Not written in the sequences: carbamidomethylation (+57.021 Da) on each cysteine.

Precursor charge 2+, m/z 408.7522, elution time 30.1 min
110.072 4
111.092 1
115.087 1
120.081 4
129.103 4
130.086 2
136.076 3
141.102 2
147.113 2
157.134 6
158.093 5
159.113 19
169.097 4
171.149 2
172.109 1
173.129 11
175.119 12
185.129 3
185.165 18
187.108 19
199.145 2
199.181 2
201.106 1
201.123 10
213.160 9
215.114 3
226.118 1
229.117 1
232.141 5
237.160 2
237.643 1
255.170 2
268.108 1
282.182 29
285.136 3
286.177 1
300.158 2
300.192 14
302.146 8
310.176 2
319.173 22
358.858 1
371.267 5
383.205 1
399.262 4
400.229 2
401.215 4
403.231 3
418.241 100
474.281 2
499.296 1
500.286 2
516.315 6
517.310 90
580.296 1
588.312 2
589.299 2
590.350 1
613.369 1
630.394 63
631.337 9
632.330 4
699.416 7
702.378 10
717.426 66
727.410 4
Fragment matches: y4 at 418.241 | y5 at 517.310 | y7 at 717.426 | y6 at 630.394 | b3-H2O at 282.182 | y3 at 319.173 | b2 at 187.108 | a2 at 159.113 | int LV-CO at 185.165 | b3 at 300.192 | y1 at 175.119 | int SL-CO at 173.129 | int SL at 201.123 | int LV at 213.160 | y3-NH3 at 302.146 | y7-H2O at 699.416 | y2 at 232.141 | y1-NH3 at 158.093 | a4 at 371.267 | b2-H2O at 169.097 | y4-NH3 at 401.215 | b4 at 399.262 | y2-NH3 at 215.114 | int VV at 199.145 | y4-H2O at 400.229 | int VV-CO at 171.149 | y5-NH3 at 500.286 | int VVS at 286.177 | y5-H2O at 499.296 | y6-NH3 at 613.369
Best hit: VSLVVSGR
Match confidence: secure
Modifications: none | Molecular formula: C35H65N11O11 | Monoisotopic mass: 815.4865 Da | Mass error: +4.1 ppm | Intensity explained: 84% | From protein: Protein fuzzy homolog (FUZ, Q9BT04) | Protein positions: 179-186 | Protein's organism: Homo sapiens

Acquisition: The sample material stems from Homo sapiens. Fragmentation = HCD.